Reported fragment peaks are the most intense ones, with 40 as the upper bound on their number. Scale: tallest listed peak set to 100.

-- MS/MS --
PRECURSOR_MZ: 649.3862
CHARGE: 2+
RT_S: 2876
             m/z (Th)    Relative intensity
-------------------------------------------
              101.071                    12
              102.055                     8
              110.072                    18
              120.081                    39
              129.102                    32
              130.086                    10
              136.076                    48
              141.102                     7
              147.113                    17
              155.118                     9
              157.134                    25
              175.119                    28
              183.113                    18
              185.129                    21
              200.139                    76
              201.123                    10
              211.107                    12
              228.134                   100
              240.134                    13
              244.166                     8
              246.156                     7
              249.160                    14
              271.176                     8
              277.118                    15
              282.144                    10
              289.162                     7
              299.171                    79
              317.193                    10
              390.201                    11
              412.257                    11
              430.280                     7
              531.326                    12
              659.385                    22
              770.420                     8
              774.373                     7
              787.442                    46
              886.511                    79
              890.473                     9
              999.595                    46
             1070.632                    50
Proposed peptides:
#1 NLAIVQQTLAAR (99%)
PTMs: none
Explained intensity: 69%
Backbone bonds with an ion: 10 of 11
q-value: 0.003
Species: Drosophila melanogaster
Cleavage: one end was not made by the enzyme
Residues whose order the peaks leave open: N1-L2
Peak labels: immonium Q (101.071); internal-LA-CO (157.134); y1 (175.119); internal-LA (185.129); a2 (200.139); b2-NH3 (211.107); b2 (228.134); y2 (246.156); a3 (271.176); b3-NH3 (282.144); b3 (299.171); y3 (317.193); b4 (412.257); y4 (430.280); y5 (531.326); y6 (659.385); y7-NH3 (770.420); y7 (787.442); y8 (886.511); y9 (999.595); y10 (1070.632)

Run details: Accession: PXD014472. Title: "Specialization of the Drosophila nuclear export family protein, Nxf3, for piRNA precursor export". Sample organism: Drosophila melanogaster. The sample: strain: w1118; material: ovary; genotype: wild type (control); time: 3-5 days old; treatment: Nxf3 immunoprecipitation; extract: anti-Nxf3 immunoprecipitate, on-bead trypsin digest. Digested with trypsin. Instrument and fragmentation method: Q Exactive HF, HCD.